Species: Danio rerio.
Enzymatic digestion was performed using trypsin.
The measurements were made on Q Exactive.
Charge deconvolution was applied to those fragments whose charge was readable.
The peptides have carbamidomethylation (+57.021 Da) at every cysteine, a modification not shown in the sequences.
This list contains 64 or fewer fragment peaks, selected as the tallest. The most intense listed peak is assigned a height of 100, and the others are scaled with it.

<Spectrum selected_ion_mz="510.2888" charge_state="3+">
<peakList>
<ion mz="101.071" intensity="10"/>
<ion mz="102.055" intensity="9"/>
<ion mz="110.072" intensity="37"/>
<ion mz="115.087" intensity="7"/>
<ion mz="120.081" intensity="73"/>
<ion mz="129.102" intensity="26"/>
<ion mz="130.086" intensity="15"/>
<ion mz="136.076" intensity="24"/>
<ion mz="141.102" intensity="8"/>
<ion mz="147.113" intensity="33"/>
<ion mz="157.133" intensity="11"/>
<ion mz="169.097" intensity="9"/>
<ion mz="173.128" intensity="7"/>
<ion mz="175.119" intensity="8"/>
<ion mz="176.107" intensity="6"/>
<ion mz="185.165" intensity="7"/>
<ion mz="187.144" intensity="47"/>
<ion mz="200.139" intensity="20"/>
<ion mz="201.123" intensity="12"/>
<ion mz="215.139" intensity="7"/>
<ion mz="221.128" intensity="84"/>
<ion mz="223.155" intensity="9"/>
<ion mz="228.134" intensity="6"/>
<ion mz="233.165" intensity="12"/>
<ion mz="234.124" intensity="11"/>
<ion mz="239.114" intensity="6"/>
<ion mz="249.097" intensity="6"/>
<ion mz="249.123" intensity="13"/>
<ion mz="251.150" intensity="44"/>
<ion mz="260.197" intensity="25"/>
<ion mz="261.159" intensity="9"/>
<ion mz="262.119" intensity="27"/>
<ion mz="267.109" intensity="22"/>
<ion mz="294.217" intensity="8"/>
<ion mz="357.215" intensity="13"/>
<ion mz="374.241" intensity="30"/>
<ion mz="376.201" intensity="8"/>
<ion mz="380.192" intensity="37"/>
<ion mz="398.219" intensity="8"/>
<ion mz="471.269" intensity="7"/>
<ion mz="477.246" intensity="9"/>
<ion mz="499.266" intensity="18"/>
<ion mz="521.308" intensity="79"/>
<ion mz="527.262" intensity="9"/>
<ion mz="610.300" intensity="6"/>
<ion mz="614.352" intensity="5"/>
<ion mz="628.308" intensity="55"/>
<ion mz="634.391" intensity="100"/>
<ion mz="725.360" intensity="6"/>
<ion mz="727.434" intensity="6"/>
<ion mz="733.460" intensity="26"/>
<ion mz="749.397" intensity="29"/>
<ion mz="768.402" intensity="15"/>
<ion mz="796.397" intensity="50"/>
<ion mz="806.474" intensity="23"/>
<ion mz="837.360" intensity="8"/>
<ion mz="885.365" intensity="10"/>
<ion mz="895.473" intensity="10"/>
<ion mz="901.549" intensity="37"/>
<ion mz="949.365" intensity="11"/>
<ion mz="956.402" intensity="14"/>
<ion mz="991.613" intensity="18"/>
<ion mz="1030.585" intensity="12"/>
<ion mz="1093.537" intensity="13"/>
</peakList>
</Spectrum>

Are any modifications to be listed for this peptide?
No reportable modification.

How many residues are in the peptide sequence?
It has 13 residues.

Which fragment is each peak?
102.055 = immonium E, 110.072 = immonium H, 120.081 = immonium F, 129.102 = y1-H2O, 130.086 = y1-NH3, 141.102 = int. PA-CO, 147.113 = y1, 169.097 = int. PA, 200.139 = int. NL-CO, 221.128 = a2, 223.155 = int. LH-CO, 228.134 = int. NL, 234.124 = int. FN-CO, 239.114 = int. HE-CO, 249.097 = int. HE-H2O, 249.123 = b2, 251.150 = int. LH, 260.197 = y2, 261.159 = y4^2, 262.119 = int. FN, 267.109 = int. HE, 357.215 = y3-NH3, 374.241 = y3, 380.192 = int. LHE, 398.219 = int. FLH, 471.269 = a4, 477.246 = int. LHEP, 499.266 = b4, 521.308 = y4, 527.262 = int. FLHE, 610.300 = b5-H2O, 628.308 = b5, 634.391 = y5, 725.360 = b6, 733.460 = y6, 768.402 = a7, 796.397 = b7, 895.473 = b8, 901.549 = y8, 1030.585 = y9

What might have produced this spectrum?
* TFLHEPAVLFNLK [very high, 99%]

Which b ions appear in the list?
b2, b4, b5, b6, b7 and b8.

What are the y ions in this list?
y1, y2, y3, y4, y5, y6, y8 and y9.

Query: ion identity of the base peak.
m/z 634.391: y5, the last 5 residues (LFNLK), charge 1+.

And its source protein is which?
Myosin-7 (LOC100329748, A0AC58ISS6), residues 94 to 106; the same sequence is also encoded elsewhere (other genes: 8).